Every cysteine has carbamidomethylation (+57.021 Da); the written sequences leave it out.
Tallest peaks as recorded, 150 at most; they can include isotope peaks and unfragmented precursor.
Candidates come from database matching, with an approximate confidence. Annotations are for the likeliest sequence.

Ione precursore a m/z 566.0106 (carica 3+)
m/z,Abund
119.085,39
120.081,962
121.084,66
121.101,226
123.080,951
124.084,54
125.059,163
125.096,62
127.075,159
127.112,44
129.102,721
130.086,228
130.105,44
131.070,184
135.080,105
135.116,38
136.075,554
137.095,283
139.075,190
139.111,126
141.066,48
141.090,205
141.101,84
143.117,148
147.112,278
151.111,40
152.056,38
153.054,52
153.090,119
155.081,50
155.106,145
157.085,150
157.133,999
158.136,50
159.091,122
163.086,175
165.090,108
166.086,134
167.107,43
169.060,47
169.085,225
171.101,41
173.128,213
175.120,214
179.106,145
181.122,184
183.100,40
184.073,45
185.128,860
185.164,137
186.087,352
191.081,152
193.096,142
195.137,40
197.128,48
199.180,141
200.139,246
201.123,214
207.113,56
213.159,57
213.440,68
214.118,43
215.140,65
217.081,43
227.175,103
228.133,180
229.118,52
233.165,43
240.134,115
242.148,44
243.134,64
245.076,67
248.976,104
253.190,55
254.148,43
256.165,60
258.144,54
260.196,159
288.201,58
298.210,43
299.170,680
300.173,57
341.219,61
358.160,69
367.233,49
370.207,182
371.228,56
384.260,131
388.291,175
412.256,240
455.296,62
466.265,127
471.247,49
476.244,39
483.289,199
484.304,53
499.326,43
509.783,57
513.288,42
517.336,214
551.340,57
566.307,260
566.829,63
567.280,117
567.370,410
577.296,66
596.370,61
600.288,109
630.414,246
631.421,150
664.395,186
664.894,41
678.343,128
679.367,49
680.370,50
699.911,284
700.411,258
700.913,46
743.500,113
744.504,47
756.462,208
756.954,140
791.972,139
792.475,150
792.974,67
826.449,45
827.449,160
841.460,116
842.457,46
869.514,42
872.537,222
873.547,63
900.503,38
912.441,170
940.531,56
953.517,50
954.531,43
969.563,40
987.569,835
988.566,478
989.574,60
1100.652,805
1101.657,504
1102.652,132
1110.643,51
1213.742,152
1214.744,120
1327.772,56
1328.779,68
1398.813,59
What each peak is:
147.112  y1 +K
260.196  y2 +L
388.291  y3 +K
517.336  y4 +E
630.414  y5 +I
743.500  y6 +I
872.537  y7 +E
987.569  y8 +D
1100.652  y9 +I
1213.742  y10 +I
1327.772  y11 +N
664.395  y11^2
1398.813  y12 +A
699.911  y12^2
756.462  y13^2 +I
791.972  y14^2 +A
185.128  b2 +IA
298.210  b3 +I
483.289  b5 +AN
596.370  b6 +I
953.517  b9 +IDE
129.102  y1-H2O
130.086  y1-NH3
499.326  y4-H2O
969.563  y8-H2O
466.265  b5-NH3
157.133  a2
455.296  a5
256.165  int AIA
299.170  int IAN
341.219  int NII
358.160  int IDE
370.207  int AIAN
371.228  int IEK
412.256  int IANI
471.247  int IIDE
130.105  y1-H2O+i
158.136  a2+i
300.173  int IAN+i
631.421  y5+i
664.894  y11^2+i
700.411  y12^2+i
700.913  y12^2+2i
744.504  y6+i
792.475  y14^2+i
792.974  y14^2+2i
873.547  y7+i
988.566  y8+i
989.574  y8+2i
1101.657  y9+i
1102.652  y9+2i
1214.744  y10+i
1328.779  y11+i
Suggested sequence: IAIANIIDEIIEKLK
Reliability: 0.99
PTMs: none
Theoretical neutral mass: 1695.0182 Da
Explained intensity: 48%
Source protein: Apolipoprotein B-100 (APOB, P04114)
Location: 2196-2210
Protein's organism: Homo sapiens

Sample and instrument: organism=Homo sapiens. Experimental condition: material: lung tissue; clinical group: lung adenocarcinoma tumor; method: nanoLC-MS/MS, Q Exactive Plus, data-dependent, label-free. The protease used was trypsin. Peptides were fragmented with HCD.